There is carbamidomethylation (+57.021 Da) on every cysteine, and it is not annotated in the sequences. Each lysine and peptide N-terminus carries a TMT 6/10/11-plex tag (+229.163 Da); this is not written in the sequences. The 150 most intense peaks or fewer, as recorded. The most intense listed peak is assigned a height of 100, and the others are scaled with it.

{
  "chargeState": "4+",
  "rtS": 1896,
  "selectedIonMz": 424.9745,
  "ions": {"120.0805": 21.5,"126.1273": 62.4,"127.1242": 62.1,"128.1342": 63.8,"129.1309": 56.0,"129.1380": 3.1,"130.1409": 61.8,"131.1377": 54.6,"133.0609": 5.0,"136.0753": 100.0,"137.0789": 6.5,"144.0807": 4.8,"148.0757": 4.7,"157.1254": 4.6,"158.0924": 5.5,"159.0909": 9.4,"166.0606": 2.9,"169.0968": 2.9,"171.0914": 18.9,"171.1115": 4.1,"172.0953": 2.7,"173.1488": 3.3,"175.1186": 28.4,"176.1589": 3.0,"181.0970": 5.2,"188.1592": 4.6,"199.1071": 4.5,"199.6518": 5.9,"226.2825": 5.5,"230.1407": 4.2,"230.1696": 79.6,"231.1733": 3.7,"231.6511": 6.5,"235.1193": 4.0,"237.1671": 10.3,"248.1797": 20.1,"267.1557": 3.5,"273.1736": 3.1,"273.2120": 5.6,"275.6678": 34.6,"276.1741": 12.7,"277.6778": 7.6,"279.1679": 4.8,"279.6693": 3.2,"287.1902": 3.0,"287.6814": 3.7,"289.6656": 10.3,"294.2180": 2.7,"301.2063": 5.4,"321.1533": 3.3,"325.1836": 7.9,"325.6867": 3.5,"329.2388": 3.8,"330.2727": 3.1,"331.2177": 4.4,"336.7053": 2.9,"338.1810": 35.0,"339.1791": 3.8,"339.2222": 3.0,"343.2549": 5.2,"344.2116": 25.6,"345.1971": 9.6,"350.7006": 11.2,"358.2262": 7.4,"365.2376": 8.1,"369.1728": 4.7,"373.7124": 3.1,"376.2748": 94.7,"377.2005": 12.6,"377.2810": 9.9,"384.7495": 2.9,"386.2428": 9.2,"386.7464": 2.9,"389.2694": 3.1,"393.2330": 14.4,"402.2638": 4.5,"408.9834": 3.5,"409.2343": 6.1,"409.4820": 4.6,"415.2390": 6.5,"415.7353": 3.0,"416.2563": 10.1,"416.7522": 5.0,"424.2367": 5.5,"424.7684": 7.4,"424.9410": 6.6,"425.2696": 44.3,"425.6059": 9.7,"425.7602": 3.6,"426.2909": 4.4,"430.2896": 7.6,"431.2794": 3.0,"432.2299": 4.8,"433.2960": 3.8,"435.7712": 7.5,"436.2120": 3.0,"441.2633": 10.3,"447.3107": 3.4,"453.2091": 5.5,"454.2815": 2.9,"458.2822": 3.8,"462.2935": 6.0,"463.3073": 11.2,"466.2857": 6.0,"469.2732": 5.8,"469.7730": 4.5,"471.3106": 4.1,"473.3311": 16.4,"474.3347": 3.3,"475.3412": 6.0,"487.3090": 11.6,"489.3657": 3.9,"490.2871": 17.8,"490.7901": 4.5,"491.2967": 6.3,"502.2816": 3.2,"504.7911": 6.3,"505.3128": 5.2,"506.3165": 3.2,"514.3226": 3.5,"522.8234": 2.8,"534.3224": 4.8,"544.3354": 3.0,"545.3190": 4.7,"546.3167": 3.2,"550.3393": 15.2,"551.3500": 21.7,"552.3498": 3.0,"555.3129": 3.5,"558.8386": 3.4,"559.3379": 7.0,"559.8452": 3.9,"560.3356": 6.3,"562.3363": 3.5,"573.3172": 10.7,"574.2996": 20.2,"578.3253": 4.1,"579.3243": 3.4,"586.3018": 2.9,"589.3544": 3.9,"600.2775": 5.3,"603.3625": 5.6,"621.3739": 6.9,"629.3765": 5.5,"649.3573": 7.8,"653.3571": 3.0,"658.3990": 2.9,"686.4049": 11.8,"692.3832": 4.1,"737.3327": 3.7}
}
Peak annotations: y1 +R 175.1186, y2 +Y 338.1810, y3 +N(deam) 453.2091, y4 +F 600.2775, y5 +H 737.3327, y5^2 369.1728, b1 +N 344.2116, b2 +P 441.2633, b3 +H 578.3253, b3^2 289.6656, b4 +A 649.3573, b4^2 325.1836, b5^2 +P 373.7124, y1-NH3 158.0924, y2-NH3 321.1533, immonium F 120.0805, immonium Y 136.0753, cleaved tag 230.1696, reporter ion 126.1273, reporter ion 127.1242, reporter ion 128.1342, reporter ion 129.1309, reporter ion 129.1380, reporter ion 130.1409, reporter ion 131.1377, immonium Y isotope 137.0789, cleaved tag isotope 231.1733, b4^2 isotope 325.6867
Match: NPHAPTIHFN(deam)YR, 99%
Modified residues: deamidation on N10; Monoisotopic mass: 1695.8684 Da; Explained intensity: 45%; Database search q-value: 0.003; Protein match: Oxygen-dependent coproporphyrinogen-III oxidase, mitochondrial (CPOX, P36551); Position in protein: 251-262; Taxon: Homo sapiens; Observed mass: 1695.869 Da

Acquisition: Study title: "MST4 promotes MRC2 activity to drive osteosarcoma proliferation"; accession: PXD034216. Origin (species): Homo sapiens. For digestion, trypsin was used. Instrument and fragmentation method: Orbitrap Fusion, HCD.